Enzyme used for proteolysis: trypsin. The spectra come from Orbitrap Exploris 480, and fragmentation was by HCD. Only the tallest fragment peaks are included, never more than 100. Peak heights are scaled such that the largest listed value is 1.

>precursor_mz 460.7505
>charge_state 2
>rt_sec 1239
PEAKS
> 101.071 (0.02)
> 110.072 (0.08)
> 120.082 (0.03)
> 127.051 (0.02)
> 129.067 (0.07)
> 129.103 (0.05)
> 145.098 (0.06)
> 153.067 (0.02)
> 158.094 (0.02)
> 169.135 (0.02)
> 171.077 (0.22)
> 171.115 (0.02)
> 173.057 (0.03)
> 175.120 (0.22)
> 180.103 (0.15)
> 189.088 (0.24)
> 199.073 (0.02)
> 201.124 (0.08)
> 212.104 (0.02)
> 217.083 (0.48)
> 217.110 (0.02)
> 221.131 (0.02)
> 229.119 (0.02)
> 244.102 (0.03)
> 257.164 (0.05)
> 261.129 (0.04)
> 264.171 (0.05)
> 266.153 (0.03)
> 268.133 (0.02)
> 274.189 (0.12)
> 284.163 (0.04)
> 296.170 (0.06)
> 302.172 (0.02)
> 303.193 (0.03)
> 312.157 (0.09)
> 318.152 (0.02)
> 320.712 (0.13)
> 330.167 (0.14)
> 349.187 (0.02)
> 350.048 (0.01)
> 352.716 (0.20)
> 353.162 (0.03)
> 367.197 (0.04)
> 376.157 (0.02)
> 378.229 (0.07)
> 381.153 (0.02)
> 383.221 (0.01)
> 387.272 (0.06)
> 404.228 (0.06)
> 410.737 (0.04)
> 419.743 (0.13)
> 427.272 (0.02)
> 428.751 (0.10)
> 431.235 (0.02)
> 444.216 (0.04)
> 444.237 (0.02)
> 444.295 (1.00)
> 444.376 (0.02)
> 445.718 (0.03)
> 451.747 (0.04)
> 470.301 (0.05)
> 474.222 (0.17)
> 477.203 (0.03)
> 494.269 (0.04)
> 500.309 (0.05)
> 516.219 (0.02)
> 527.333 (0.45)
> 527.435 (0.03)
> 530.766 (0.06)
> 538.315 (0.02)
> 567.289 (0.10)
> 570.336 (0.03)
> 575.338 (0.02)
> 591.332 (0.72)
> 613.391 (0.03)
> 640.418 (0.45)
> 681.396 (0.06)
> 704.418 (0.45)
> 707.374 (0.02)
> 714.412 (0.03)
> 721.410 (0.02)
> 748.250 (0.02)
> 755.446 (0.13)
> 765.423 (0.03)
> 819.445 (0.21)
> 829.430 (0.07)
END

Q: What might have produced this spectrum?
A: TDLM[Oxidation]GLVR
Est. probability: 0.99
Also possible: none in contention

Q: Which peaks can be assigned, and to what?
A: 175.120 y1 +R; 274.189 y2 +V; 387.272 y3 +L; 444.295 y4 +G; 591.332 y5 +M[Oxidation]; 296.170 y5^2+; 704.418 y6 +L; 352.716 y6^2+; 819.445 y7 +D; 217.083 b2 +TD; 330.167 b3 +L; 477.203 b4 +M[Oxidation]; 158.094 y1-NH3; 257.164 y2-NH3; 427.272 y4-NH3; 527.333 y5-CH4SO; 264.171 y5-CH4SO^2+; 640.418 y6-CH4SO; 320.712 y6-CH4SO^2+; 755.446 y7-CH4SO; 199.073 b2-H2O; 312.157 b3-H2O; 516.219 b5-H2O; 189.088 a2; 302.172 a3; 428.751 precursor-CH4SO^2+; 451.747 precursor-H2O^2+; 171.115 int GL; 201.124 int DL-CO; 229.119 int DL; 261.129 int LM[Oxidation]; 318.152 int LM[Oxidation]G; 376.157 int DLM[Oxidation]; 431.235 int LM[Oxidation]GL

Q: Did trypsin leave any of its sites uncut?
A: It has none.

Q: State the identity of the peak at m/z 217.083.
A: Peak at m/z 217.083, assigned b2: the first 2 residues (TD), charge 1+.

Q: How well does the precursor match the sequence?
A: m/z calculated: 460.7471. Resulting error: +7.3 ppm.

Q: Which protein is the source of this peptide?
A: Adenylyl-sulfate reductase subunit alpha (aprA, A0A4P6HRV0, Solidesulfovibrio carbinolicus), residues 95 to 102.